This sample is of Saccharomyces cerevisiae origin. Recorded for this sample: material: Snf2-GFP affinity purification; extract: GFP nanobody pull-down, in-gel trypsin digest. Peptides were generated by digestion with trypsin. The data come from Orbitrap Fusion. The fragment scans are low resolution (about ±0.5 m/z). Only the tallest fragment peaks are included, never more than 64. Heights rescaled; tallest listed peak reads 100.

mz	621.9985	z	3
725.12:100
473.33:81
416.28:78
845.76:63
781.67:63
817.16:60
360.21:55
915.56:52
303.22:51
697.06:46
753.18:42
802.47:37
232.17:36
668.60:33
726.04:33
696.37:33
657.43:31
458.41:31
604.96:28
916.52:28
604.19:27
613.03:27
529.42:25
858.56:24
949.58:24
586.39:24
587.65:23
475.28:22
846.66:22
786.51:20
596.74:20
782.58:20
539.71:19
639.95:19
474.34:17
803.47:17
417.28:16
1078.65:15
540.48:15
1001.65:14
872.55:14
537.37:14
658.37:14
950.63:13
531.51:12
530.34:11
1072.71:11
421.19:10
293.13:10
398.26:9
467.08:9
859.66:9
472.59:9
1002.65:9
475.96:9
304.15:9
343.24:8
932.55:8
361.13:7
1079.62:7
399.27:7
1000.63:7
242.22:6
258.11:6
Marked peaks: 725.12 (b12++), 473.33 (b4), 416.28 (y3), 845.76 (b14++), 781.67 (b13++), 915.56 (b8), 303.22 (y2), 802.47 (b7), 668.60 (b11++), 696.37 (y11++), 657.43 (y5), 458.41 (b8++), 916.52 (b8 13C), 529.42 (y4), 949.58 (y7), 475.28 (y7++), 786.51 (y6), 539.71 (b9++), 474.34 (b4 13C), 803.47 (b7 13C), 417.28 (y3 13C), 1078.65 (b9), 658.37 (y5 13C), 950.63 (y7 13C), 530.34 (y4 13C), 932.55 (y7-NH3), 1079.62 (b9 13C)
First choice: [Carbamidomethyl]-KADTDTLLYEQIIQR (35%); KAD[Carbamidomethyl]TDTLLYEQIIQR (25%); K[Carbamidomethyl]ADTDTLLYEQIIQR (15%)
Measured neutral mass: 1862.974 Da